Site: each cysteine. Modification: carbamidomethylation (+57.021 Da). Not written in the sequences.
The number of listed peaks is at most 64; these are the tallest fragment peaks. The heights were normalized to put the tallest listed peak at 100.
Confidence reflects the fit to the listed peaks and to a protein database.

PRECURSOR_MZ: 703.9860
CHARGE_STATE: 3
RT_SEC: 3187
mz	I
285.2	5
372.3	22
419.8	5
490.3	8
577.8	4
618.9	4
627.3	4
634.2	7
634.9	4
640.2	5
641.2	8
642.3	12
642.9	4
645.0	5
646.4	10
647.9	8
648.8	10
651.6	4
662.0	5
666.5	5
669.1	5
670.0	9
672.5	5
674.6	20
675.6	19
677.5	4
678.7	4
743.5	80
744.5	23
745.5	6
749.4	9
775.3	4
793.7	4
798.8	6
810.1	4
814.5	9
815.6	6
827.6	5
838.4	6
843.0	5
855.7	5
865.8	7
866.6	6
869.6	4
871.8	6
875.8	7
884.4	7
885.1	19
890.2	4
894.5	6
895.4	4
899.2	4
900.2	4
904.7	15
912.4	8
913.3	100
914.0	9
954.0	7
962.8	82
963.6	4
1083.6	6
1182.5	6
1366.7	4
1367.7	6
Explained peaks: none made
Candidates: no reliable match
Precursor neutral mass: 2108.936 Da

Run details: The study covers Mus musculus and Rattus norvegicus. Sample details: material: brain membrane fraction; genotype: HA-NLGN1 knock-in; treatment: affinity purification with anti-HA-NLGN1; method: Orbitrap Elite, CID top10. The digestion used trypsin. Expect fragment mass errors of up to 0.5 m/z.